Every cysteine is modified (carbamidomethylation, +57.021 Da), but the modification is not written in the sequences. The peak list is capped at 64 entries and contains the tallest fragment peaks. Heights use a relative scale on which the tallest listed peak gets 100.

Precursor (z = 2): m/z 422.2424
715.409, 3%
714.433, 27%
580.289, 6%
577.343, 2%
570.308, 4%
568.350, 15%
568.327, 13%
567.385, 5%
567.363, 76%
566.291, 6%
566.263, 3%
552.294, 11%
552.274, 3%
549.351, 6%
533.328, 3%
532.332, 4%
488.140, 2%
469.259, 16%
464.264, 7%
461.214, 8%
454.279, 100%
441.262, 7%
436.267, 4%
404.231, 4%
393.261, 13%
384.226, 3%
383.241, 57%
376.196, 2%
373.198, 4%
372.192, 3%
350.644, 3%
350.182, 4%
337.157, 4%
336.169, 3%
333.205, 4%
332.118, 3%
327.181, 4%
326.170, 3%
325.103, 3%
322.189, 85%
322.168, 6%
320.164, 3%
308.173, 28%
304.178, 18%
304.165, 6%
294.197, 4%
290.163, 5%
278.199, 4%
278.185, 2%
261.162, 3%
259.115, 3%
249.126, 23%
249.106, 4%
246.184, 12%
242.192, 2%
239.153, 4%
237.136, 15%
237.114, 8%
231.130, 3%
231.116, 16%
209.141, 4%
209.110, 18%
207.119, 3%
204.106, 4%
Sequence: EFLAHVK - 99%
Mods: none; Theoretical neutral mass: 842.4650 Da; Precursor error: +6.2 ppm; Explained intensity: 63%; Precursor neutral mass: 842.470 Da; Stretches of unproven order: V6-K7
Peak annotations: y2 (246.184); y3 (383.241); y4 (454.279); y5 (567.363); y6 (714.433); y4-18 (436.267); b3-18 (372.192); b5-18 (580.289); a2 (249.126); int. HV-28 (209.141); int. HV (237.136); int. FL (261.162); int. AHV (308.173); int. LAH (322.189); int. FLAH (469.259)

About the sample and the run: Proteolytic enzyme: trypsin. Instrument: timsTOF Pro.